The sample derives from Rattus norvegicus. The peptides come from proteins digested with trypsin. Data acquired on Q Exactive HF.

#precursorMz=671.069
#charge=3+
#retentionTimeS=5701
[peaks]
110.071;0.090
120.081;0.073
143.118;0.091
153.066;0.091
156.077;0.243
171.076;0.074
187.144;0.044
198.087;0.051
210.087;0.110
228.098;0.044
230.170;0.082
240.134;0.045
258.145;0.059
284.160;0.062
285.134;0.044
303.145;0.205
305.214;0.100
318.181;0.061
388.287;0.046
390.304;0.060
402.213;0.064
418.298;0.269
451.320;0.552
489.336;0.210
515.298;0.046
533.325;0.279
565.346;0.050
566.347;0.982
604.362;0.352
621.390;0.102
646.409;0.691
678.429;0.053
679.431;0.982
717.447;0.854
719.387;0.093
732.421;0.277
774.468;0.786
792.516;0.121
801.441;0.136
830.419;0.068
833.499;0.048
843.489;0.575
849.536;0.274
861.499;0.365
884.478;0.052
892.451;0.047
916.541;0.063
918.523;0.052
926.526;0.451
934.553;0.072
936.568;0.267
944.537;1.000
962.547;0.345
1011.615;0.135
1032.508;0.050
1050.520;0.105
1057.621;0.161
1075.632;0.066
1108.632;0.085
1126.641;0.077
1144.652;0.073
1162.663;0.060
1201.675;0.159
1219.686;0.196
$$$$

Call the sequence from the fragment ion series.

The precursor m/z of 671.069 at charge 3+ translates to a neutral mass of 2010.185 Da.

y-ion ladder, read starting at the C-terminus, from H2O plus a proton (19.018):
y1 451.320: +432.302 = K(+304.21)
y2 566.347: +115.027 = D
y3 679.431: +113.084 = L/I
y4 792.516: +113.085 = L/I
y5 849.536: +57.020 = G
y6 936.568: +87.032 = S
Subtract the last y ion from the whole peptide (MH+): 1074.62 = an open gap

b ladder as read from the N-terminus, with a proton (1.007) as the base:
b1 418.298: +417.291 = L/I with the terminal +304.21
b2 533.325: +115.027 = D
b3 646.409: +113.084 = L/I
b4 717.447: +71.038 = A
b5 774.468: +57.021 = G
b6 861.499: +87.031 = S
b7 962.547: +101.048 = T
b8 1075.632: +113.085 = L/I
b9 1162.663: +87.031 = S
b10 1219.686: +57.023 = G

The spectrum is assigned to (+304.21)-IDLAGSTLSGILDK(+304.21), calculated mass 2010.186 Da. The steps do not tell L from I, so the letters chosen there are not shown by the ladders.

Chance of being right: 99%
Annotation: b7-H2O 944.537, y2 566.347, y3 679.431, b4 717.447, b5 774.468, b3 646.409, b6-H2O 843.489, y1 451.320, b6 861.499, b7 962.547, b2 533.325, y5 849.536, b1 418.298, y6 936.568, b10 1219.686, b8-H2O 1057.621, b10-H2O 1201.675, y4 792.516, whole tag 305.214, b9-H2O 1144.652, a7 934.553, b8 1075.632, b9 1162.663, a1 390.304, internal LSG 258.145, a6 833.499, internal LSG-H2O 240.134